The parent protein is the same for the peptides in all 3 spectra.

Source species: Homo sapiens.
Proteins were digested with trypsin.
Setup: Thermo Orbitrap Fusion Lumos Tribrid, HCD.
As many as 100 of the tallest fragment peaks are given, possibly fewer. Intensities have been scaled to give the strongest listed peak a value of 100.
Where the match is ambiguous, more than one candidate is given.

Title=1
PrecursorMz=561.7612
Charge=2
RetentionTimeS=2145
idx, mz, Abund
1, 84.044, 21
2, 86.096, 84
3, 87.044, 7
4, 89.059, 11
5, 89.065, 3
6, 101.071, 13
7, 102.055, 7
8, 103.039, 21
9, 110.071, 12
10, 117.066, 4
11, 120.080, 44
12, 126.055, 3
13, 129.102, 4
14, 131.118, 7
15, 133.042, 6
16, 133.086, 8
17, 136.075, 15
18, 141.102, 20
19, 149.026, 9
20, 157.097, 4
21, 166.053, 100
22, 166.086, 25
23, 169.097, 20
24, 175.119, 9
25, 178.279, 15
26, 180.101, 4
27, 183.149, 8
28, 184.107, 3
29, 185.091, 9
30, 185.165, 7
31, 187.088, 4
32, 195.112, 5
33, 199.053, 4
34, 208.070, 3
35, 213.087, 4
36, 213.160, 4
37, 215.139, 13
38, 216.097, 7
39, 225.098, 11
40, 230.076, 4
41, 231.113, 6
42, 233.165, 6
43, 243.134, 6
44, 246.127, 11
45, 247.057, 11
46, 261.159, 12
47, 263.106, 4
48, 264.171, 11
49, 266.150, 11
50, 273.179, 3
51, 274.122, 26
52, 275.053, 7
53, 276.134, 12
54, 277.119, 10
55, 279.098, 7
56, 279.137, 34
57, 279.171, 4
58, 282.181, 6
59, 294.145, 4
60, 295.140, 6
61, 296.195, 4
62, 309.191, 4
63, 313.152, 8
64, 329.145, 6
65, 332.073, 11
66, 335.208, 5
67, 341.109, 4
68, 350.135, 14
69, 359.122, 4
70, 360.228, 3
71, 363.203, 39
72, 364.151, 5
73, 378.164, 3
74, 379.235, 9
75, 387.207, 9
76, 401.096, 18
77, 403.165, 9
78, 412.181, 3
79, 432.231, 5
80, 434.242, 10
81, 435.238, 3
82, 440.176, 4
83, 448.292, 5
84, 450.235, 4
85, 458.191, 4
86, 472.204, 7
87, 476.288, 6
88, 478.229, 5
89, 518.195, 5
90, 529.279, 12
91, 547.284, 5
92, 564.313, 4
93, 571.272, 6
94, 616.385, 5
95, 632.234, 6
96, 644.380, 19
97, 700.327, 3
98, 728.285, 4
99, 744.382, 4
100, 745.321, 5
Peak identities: 166.05 y1 +M[+15.9949], 279.14 y2 +L, 274.12 b2 +IC[+57.0215], 387.21 b3 +L, 745.32 b6 +EDN, 215.14 y2-CH4SO, 728.29 b6-NH3, 246.13 a2, 329.15 internal DNV, 341.11 internal EDN-H2O, 359.12 internal EDN, 403.17 internal C[+57.0215]LE, 458.19 internal EDNV, 472.20 internal LEDN, 518.20 internal C[+57.0215]LED, 84.04 imm E-H2O, 86.10 imm L/I, 102.06 imm E, 133.04 imm C(cam)
Rank 1: IC[+57.0215]LEDNVLM[+15.9949]
Certainty: 98%

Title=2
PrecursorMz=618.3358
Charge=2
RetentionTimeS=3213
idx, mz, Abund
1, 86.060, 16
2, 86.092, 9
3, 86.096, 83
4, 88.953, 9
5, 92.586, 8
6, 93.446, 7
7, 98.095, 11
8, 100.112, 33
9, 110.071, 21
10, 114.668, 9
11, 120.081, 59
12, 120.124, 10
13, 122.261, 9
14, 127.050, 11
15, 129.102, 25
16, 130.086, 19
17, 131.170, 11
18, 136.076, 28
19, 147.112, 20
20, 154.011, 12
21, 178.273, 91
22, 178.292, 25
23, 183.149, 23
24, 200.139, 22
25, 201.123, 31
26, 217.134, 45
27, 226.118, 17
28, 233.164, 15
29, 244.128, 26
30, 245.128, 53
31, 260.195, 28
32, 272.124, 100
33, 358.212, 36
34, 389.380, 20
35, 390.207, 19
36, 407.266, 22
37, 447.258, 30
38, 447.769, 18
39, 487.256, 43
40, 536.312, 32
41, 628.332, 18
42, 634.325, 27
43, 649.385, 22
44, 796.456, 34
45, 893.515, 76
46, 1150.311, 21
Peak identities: 147.11 y1 +K, 260.20 y2 +L, 407.27 y3 +F, 536.31 y4 +E, 649.39 y5 +I, 796.46 y6 +F, 893.52 y7 +P, 447.26 y7^2, 272.12 b3 +GDV, 129.10 y1-H2O, 130.09 y1-NH3, 244.13 a3, 217.13 internal PF-CO, 245.13 internal PF, 358.21 internal PFI, 487.26 internal PFIE, 634.33 internal PFIEF, 86.10 imm L/I, 120.08 imm F
Rank 1: GDVAPFIEFLK
Certainty: 99%

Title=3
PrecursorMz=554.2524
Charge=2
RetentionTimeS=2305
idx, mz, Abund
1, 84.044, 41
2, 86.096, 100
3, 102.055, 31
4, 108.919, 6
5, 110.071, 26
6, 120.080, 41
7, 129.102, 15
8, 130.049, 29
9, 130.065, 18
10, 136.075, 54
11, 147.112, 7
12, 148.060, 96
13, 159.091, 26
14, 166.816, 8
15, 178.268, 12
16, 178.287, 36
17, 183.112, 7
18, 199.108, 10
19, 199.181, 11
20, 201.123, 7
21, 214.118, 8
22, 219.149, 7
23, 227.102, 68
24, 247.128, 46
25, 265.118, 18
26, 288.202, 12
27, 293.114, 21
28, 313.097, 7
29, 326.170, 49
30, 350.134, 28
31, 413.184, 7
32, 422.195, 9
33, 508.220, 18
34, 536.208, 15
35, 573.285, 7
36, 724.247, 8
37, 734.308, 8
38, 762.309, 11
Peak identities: 148.06 y1 +E, 247.13 y2 +V, 293.11 b2 +YE, 350.13 b3 +G, 536.21 b4 +W, 762.31 b6 +PE, 130.05 y1-H2O, 265.12 a2, 508.22 a4, 734.31 a6, 326.17 internal PEV, 413.18 internal WPE, 84.04 imm E-H2O, 102.06 imm E, 136.08 imm Y, 159.09 imm W
Rank 1: YEGWPEVVE
Certainty: 99%

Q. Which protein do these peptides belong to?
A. Protein FAM3C (FAM3C, Q92520).

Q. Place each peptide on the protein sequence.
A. ICLEDNVLM (85-93), GDVAPFIEFLK (127-137), YEGWPEVVE (209-217).

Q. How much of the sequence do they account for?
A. Together they cover 29 out of 227 residues (13%).